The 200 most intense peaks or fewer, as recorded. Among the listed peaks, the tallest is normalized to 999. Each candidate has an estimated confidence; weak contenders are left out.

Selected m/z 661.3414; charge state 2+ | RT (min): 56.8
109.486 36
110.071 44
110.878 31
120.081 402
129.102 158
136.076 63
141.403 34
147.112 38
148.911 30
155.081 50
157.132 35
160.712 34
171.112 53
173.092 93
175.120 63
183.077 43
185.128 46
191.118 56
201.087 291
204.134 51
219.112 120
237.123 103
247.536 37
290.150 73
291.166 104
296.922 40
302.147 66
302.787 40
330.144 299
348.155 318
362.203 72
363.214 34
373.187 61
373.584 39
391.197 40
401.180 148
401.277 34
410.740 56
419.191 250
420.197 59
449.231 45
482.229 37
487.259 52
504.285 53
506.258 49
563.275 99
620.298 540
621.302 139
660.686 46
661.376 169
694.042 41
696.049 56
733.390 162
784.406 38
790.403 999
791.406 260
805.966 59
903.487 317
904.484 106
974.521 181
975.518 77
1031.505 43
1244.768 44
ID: EAFAIGLGGGSASGK
Probability: 99%
Not ruled out: -
Modifications: none
Elemental formula: C57H92N16O20
Monoisotopic mass: 1320.6674 Da
Precursor error: +0.7 ppm
Share of listed intensity explained: 77%
Cleavages seen: 12 of 14
Protein match: Uridine-cytidine kinase-like 1 (Uckl1, Q91YL3)
Order not fixed by the main ion series: E1-A2, G6-L7
Peak identities: 120.081 (immonium F); 129.102 (y1-H2O); 147.112 (y1); 157.132 (int(AI-CO)); 171.112 (int(IG)); 173.092 (a2); 183.077 (b2-H2O); 185.128 (int(AI)); 191.118 (int(AF-CO)); 201.087 (b2); 204.134 (y2); 219.112 (int(AF)); 290.150 (int(AFA)); 291.166 (y3); 330.144 (b3-H2O); 348.155 (b3); 362.203 (y4); 391.197 (a4); 401.180 (b4-H2O); 419.191 (b4); 420.197 (b4+i); 449.231 (y5); 506.258 (y6); 563.275 (y7); 620.298 (y8); 621.302 (y8+i); 790.403 (y10); 791.406 (y10+i); 903.487 (y11); 904.484 (y11+i); 974.521 (y12); 975.518 (y12+i); 1031.505 (b12)

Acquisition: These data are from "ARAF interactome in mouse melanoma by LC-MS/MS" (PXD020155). The biological source of the sample is Mus musculus. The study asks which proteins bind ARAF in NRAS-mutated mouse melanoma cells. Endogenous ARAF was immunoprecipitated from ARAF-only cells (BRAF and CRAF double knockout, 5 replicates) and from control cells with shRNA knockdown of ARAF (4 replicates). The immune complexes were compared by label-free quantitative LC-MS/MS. The sample: strain: NRAS-mutated mouse melanoma cells; material: cultured melanoma cells; medium: HAM F-12 with 10% fetal bovine serum; extract: anti-ARAF immunoprecipitation, on-bead tryptic digest. Cleavage enzyme: trypsin. Setup: Q Exactive HF-X, HCD.